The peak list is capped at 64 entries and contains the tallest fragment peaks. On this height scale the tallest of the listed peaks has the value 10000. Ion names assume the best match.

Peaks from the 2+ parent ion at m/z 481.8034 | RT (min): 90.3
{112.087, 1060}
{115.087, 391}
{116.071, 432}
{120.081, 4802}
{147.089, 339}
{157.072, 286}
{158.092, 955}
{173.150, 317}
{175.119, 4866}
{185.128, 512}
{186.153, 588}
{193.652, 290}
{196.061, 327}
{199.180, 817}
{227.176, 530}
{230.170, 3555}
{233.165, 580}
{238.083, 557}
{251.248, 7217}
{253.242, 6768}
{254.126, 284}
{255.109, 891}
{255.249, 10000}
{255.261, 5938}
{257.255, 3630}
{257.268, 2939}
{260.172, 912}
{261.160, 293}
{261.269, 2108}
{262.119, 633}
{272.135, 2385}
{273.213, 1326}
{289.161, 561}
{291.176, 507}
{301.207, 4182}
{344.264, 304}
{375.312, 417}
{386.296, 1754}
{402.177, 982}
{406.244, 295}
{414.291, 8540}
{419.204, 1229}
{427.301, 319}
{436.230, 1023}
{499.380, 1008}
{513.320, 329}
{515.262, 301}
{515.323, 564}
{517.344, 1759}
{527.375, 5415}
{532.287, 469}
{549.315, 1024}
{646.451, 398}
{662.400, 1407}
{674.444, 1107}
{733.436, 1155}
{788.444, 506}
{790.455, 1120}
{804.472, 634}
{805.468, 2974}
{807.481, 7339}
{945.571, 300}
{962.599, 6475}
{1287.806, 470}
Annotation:
y1 175.119
y3 289.161
y4 436.230
y5 549.315
y6 662.400
b1 301.207
b2 414.291
b3 527.375
b4 674.444
y1-NH3 158.092
y3-NH3 272.135
y4-NH3 419.204
y5-NH3 532.287
a1 273.213
a2 386.296
a3 499.380
a4 646.451
parent 962.599
int(FGG) 262.119
Imm-R-NH3 112.087
Imm-F 120.081
intact tag 230.170
Peptide candidates:
1. [TMT6plex]-AIIFGGR 98%
Chemical formula: C42[13C]4H76N11[15N]O10; Monoisotopic mass: 961.5912 Da; Precursor mass error: +1.1 ppm; Matched intensity: 45%; Bonds covered: 5 of 6; From protein: phosphoenolpyruvate carboxykinase (GTP) (A0A3Q2FEZ2); Organism: Cyprinodon variegatus; Specificity: one end was not made by the enzyme

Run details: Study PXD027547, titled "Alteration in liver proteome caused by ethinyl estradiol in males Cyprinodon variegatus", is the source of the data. Sample origin: Cyprinodon variegatus. Sample details: run type: fraction series; material: liver; sex: male; TMT mix: 5 ethinyl estradiol 100 ng/L pools and 5 solvent control (DMSO) pools; time: 7 days exposure. The digestion used trypsin. Spectra from LTQ Orbitrap Elite.